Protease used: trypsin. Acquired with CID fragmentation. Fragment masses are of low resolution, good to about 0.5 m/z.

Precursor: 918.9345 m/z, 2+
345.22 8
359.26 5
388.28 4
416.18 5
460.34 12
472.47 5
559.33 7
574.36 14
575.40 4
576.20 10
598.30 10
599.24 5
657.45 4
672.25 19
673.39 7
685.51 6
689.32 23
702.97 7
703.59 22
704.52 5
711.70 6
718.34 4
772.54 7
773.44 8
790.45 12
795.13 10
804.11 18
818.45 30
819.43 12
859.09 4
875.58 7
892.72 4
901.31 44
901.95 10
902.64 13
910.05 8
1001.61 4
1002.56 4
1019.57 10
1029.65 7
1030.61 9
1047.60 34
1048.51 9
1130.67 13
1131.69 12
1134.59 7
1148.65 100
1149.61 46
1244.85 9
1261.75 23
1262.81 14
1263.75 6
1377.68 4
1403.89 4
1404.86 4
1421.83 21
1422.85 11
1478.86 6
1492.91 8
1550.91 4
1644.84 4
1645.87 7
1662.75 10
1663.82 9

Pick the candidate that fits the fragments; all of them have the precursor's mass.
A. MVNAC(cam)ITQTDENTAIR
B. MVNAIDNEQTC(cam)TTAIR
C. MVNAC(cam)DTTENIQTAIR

Candidate A.

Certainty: very high, 99%
Annotated peaks:
b3+ 345.22
y3+ 359.26
a4+ 388.28
b4+ 416.18
y4+ 460.34
b5-NH3+ 559.33
y5+ 574.36
y5+ isotope 575.40
b5+ 576.20
b6-NH3+ 672.25
b6-NH3+ isotope 673.39
y6-H2O+ 685.51
b6+ 689.32
y6+ 703.59
y6+ isotope 704.52
b7-H2O+ 772.54
b7-NH3+ 773.44
b7+ 790.45
y14-H2O++ 795.13
y14++ 804.11
y7+ 818.45
y7+ isotope 819.43
prec-H2O++ 910.05
b9-H2O+ 1001.61
b9+ 1019.57
y9-H2O+ 1029.65
y9-NH3+ 1030.61
y9+ 1047.60
y9+ isotope 1048.51
y10-H2O+ 1130.67
b10+ 1134.59
y10+ 1148.65
y10+ isotope 1149.61
y11+ 1261.75
y11+ isotope 1262.81
b12+ 1377.68
y12-H2O+ 1403.89
y12-NH3+ 1404.86
y12+ 1421.83
y12+ isotope 1422.85
b13+ 1478.86
y13+ 1492.91
b15-H2O+ 1644.84
b15-NH3+ 1645.87
b15+ 1662.75
b15+ isotope 1663.82